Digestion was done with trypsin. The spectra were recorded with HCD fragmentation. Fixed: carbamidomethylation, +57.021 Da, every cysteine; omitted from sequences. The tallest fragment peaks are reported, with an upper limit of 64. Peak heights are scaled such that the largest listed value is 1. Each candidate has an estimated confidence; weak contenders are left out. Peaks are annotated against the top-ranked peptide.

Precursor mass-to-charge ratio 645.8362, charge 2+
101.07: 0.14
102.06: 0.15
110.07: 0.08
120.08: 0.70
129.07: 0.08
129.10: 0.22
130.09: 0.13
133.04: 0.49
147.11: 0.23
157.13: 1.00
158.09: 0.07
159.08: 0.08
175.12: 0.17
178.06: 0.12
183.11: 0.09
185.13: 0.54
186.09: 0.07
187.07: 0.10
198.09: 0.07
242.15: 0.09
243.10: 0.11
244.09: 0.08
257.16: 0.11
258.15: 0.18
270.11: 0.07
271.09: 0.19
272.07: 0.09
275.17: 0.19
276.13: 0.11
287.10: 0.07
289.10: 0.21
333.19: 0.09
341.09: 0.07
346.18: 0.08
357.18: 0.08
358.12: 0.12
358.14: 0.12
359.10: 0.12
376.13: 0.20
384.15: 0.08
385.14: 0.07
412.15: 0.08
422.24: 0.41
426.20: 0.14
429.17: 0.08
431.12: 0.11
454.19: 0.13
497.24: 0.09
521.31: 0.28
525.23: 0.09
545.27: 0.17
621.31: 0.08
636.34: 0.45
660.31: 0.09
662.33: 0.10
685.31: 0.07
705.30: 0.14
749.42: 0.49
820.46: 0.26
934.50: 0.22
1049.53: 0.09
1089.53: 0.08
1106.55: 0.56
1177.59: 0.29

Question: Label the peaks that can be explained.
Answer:
Q immonium 101.07
F immonium 120.08
internal AG 129.07
y1-H2O 129.10
y1-NH3 130.09
y1 147.11
a2 157.13
internal NA-CO 158.09
b2 185.13
internal NA 186.09
b3 242.15
internal AGD 244.09
y2-H2O 257.16
y2-NH3 258.15
y2 275.17
internal FQ 276.13
internal GDN 287.10
b4 357.18
internal AGDN 358.14
y3 422.24
b5-NH3 454.19
y4 521.31
b6-NH3 525.23
y10-NH3++ 545.27
y5 636.34
y6 749.42
y7 820.46
y8 934.50
y9 1049.53
y10-NH3 1089.53
y10 1106.55
y11 1177.59

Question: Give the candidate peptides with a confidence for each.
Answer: LAGDNALDVFQK
ID confidence: near certain, 99%

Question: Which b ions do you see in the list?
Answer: b2, b3 and b4.

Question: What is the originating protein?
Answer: Polyunsaturated fatty acid lipoxygenase ALOX12 (Alox12, P39655), residues 115 to 126.

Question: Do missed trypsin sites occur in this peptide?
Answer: It has none.

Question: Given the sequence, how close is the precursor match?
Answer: Calc. m/z 645.8381, error -2.9 ppm.